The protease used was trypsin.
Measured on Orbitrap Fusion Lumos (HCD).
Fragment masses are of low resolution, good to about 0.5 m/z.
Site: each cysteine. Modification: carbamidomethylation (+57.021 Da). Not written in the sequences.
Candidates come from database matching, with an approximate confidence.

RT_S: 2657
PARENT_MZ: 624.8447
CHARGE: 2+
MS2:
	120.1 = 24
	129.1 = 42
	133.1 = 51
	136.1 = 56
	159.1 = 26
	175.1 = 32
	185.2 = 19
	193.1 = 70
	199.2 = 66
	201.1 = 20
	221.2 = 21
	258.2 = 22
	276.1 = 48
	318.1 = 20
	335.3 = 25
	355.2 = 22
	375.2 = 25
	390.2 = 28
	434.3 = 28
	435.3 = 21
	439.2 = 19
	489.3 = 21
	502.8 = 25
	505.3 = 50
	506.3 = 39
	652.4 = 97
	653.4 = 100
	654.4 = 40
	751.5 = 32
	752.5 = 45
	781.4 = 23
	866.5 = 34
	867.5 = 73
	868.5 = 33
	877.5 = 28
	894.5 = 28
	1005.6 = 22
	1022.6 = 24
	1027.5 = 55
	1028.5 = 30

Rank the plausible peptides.
LIQLEYVGEGK (almost certain)

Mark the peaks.
y(4) 390.2, y(5) 489.3, y(6) 652.4, y(7) 781.4, y(8) 894.5, y(9) 1022.6, b(3) 355.2, y(1)-H2O 129.1, y(8)-NH3 877.5, y(9)-NH3 1005.6, y(9)-H2O^2 502.8, b(9)-H2O 1027.5, a(2) 199.2, imm(Y) 136.1, b(9)-H2O 13C 1028.5

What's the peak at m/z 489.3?
The ion y(5) accounts for m/z 489.3: the last 5 residues (VGEGK), charge 1+.

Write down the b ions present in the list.
b3.

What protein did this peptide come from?
Cytosol aminopeptidase domain-containing protein (A0A913X1F1), residues 244 to 254.